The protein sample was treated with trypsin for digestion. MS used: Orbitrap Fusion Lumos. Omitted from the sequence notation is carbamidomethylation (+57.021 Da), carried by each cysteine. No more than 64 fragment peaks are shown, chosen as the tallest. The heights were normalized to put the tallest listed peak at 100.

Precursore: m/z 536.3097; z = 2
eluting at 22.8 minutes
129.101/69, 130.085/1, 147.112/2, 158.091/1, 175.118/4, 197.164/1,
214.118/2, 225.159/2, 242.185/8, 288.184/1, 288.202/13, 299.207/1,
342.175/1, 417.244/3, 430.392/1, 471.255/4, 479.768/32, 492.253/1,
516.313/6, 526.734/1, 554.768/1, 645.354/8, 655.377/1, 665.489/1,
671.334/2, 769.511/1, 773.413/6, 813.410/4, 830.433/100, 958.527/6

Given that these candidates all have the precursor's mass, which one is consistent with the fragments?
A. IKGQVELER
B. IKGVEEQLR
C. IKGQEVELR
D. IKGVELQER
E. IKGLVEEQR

The answer is IKGQEVELR, option C. Count of matched b and y ions: 10 for A, 8 for B, 12 for C, 7 for D and 7 for E.

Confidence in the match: confident, 99%
Ions assigned: y1 (175.118), y2 (288.202), y3 (417.244), y4 (516.313), y5 (645.354), y6 (773.413), y7 (830.433), y8 (958.527), y8^2+ (479.768), b2 (242.185), b3 (299.207), b6 (655.377), y1-17 (158.091), y7-17 (813.410), y8-17^2+ (471.255), b2-17 (225.159)